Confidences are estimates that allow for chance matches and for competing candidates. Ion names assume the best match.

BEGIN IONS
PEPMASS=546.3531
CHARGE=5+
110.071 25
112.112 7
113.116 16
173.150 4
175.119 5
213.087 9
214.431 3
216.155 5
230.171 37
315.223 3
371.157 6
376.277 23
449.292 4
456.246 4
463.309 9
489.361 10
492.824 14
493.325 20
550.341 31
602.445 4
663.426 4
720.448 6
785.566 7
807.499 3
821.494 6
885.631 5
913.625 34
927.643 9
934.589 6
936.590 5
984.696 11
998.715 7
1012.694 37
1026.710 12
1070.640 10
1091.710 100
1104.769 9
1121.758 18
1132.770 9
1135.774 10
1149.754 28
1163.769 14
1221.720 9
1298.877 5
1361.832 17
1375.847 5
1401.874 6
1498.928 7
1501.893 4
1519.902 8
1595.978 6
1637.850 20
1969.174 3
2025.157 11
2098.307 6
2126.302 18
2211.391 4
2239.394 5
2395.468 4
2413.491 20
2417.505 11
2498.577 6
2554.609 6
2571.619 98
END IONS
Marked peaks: y1 376.277 | y2 489.361 | y3 602.445 | y8 1401.874 | y9 1498.928 | y10 1595.978 | b4 1132.770 | b11 2126.302 | b12 2239.394 | a4 1104.769 | a11 2098.307 | a12 2211.391 | intact tag 230.171
First choice: (tmt)-TSK(tmt)K(tmt)PPPSK(tmt)EELLK(tmt)
Confidence: good, 90%
Other possibilities: none in contention
Modified residues: a TMT 6/10/11-plex tag on the N-terminus, a TMT 6/10/11-plex tag on K3, a TMT 6/10/11-plex tag on K4, a TMT 6/10/11-plex tag on K9 and a TMT 6/10/11-plex tag on K14
Monoisotopic mass: 2726.7284 Da
Precursor mass error: +0.3 ppm
Share of listed intensity explained: 17%
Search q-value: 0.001
Taxon: Homo sapiens

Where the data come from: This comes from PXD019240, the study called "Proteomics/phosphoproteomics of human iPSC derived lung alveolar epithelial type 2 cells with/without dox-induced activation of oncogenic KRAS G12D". In terms of species, the sample is from Homo sapiens. Experimental condition: strain: iPSC line with NKX2-1 GFP and SFTPC tdTomato reporters; material: iPSC-derived alveolar epithelial type 2 cells; genotype: doxycycline-inducible KRAS G12D in AAVS1; extract: whole proteome; tmt mix: doxycycline vs vehicle. For digestion, trypsin was used. Measurements were performed with Q Exactive HF-X as the instrument. Charge deconvolution was applied to those fragments whose charge was readable.